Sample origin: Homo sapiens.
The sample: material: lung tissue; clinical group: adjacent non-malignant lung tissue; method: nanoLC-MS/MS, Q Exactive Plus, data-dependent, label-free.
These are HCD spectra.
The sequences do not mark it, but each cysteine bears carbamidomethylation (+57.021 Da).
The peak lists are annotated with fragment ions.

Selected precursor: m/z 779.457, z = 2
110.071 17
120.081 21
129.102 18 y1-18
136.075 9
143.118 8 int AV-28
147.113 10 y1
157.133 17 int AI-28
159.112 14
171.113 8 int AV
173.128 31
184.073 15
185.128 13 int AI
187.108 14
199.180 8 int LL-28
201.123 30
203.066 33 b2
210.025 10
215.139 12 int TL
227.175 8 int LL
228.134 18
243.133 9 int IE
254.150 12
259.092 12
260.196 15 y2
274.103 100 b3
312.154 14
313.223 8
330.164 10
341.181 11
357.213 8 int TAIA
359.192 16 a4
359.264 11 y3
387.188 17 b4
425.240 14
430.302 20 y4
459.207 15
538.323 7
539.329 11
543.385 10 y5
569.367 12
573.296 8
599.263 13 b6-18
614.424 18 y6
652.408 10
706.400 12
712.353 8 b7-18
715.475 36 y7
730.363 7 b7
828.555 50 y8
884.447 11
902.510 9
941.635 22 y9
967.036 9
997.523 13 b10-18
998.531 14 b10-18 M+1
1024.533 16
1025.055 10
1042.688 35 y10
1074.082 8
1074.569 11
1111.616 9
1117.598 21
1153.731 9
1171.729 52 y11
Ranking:
- SDAIETLLTAIAVIK (very high)
Modifications: none
Molecular formula: C70H124N16O23
Calculated monoisotopic mass: 1556.9025 Da
Cleavages seen: 13 of 14
Protein match: Cleavage and polyadenylation specificity factor subunit 7 (CPSF7, Q8N684)
Residues: 365-379
Observed mass: 1556.899 Da
Residues whose order the peaks leave open: S1-D2